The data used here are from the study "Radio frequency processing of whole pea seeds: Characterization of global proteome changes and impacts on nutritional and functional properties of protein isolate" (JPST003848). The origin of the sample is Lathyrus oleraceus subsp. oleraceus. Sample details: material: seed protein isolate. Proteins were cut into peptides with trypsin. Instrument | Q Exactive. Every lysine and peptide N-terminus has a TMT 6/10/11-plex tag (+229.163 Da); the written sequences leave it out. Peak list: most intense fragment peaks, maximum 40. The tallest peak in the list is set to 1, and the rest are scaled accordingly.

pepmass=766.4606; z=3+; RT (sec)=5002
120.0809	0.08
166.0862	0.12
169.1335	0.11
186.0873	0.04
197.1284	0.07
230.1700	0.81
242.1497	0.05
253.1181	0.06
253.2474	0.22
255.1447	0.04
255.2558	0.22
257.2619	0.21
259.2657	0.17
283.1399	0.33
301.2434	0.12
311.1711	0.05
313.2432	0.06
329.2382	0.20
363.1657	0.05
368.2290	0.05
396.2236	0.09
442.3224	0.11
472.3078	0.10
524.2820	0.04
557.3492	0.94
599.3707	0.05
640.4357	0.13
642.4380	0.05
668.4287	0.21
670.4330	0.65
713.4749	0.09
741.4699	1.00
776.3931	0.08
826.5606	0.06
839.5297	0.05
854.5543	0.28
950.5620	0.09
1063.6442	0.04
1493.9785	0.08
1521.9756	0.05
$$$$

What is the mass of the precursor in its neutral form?
From (m/z − 1.00728) × 3 we get 2296.360 Da.

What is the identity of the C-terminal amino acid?
The residue is phenylalanine (F).

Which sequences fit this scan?
- VLDLAIPVNKPGQLQSF, high, 99%

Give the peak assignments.
741.47 -> b5+ | 557.35 -> b3+ | 230.17 -> tag ion | 670.43 -> b4+ | 283.14 -> internal PGQ | 854.55 -> b6+ | 668.43 -> internal PVNK | 329.24 -> b1+ | 301.24 -> a1+ | 166.09 -> y1+ | 442.32 -> b2+ | 169.13 -> internal PV-CO | 472.31 -> internal NK | 713.47 -> a5+ | 396.22 -> internal PGQL | 120.08 -> Imm-F | 1493.98 -> a10+ | 776.39 -> y7+ | 197.13 -> internal PV | 253.12 -> y2+ | 826.56 -> a6+ | 642.44 -> a4+ | 1521.98 -> b10+ | 242.15 -> internal QL | 363.17 -> y3-H2O+ | 311.17 -> internal PVN | 524.28 -> internal PGQLQ | 186.09 -> internal GQ

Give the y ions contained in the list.
y1, y2 and y7.

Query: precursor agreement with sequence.
+1.7 ppm, based on a calculated m/z of 766.4593.

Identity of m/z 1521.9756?
Assignment for m/z 1521.9756: b10+, i.e. the first 10 residues (VLDLAIPVNK), charge 1+.